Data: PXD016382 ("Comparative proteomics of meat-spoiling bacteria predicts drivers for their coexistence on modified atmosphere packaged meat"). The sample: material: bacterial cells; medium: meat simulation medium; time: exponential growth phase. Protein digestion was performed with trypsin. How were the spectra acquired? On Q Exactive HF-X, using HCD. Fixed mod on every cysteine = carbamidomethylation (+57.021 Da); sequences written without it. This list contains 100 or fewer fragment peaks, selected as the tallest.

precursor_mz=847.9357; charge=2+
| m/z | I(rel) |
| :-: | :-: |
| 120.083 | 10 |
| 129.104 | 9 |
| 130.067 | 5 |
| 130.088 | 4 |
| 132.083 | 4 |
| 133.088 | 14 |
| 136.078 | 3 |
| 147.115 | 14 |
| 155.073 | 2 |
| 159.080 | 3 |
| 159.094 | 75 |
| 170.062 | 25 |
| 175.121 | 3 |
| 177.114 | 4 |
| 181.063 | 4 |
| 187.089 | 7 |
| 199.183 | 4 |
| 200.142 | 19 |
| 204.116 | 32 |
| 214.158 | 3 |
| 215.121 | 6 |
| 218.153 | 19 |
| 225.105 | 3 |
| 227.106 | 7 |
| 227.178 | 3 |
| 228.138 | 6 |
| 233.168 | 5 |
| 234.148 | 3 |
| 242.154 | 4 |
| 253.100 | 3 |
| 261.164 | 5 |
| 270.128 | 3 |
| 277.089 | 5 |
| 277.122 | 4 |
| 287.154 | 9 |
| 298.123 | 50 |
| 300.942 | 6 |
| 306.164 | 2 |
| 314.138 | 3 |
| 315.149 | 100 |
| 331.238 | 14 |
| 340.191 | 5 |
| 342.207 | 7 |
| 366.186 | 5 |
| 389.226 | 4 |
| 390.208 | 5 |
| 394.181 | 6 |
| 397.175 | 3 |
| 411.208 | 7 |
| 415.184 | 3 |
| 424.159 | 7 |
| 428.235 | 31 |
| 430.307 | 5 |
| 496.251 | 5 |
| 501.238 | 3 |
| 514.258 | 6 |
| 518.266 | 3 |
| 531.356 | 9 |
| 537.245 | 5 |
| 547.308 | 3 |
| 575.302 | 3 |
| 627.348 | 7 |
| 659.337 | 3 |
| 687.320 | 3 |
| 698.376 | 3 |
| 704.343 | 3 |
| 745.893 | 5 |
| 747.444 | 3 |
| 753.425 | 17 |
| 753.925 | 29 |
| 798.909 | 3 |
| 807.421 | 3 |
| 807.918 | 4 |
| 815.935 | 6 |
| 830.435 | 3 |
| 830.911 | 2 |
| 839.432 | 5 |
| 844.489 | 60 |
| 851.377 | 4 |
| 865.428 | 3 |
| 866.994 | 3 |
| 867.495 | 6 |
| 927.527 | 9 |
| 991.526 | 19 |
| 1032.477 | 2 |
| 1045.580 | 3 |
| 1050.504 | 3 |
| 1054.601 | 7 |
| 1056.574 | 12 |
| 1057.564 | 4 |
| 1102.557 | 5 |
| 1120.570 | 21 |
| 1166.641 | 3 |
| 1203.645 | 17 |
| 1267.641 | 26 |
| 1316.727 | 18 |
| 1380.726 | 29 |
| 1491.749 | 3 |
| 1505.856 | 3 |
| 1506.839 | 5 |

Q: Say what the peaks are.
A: imm. F at 120.083; y1-H2O at 129.104; y1-NH3 at 130.088; y1 at 147.115; imm. W at 159.094; y2-H2O at 200.142; QL-CO internal at 214.158; y2 at 218.153; LF-CO internal at 233.168; QL internal at 242.154; LF internal at 261.164; EM[+15.9949] internal at 277.089; FE internal at 277.122; a2 at 287.154; b2-NH3 at 298.123; PSE internal at 314.138; b2 at 315.149; y3 at 331.238; QLF internal at 389.226; LFE internal at 390.208; b3-NH3 at 411.208; FEM[+15.9949] internal at 424.159; b3 at 428.235; y4 at 430.307; PSETV internal at 514.258; QLFE internal at 518.266; y5 at 531.356; LFEM[+15.9949] internal at 537.245; a4 at 547.308; b4 at 575.302; b5-NH3 at 687.320; b5 at 704.343; y13-H2O++ at 745.893; precursor-CH4SO++ at 815.935; precursor-NH3++ at 839.432; y8 at 844.489; y9-CH4SO at 927.527; y9 at 991.526; y10-CH4SO at 1056.574; y10-H2O at 1102.557; y10 at 1120.570; y11-CH4SO at 1203.645; y11 at 1267.641; y12-CH4SO at 1316.727; y12 at 1380.726; y13-NH3 at 1491.749

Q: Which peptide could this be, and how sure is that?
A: WQLFEM[+15.9949]PSETVIAK
ID confidence: 0.99

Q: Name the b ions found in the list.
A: b2, b3, b4 and b5.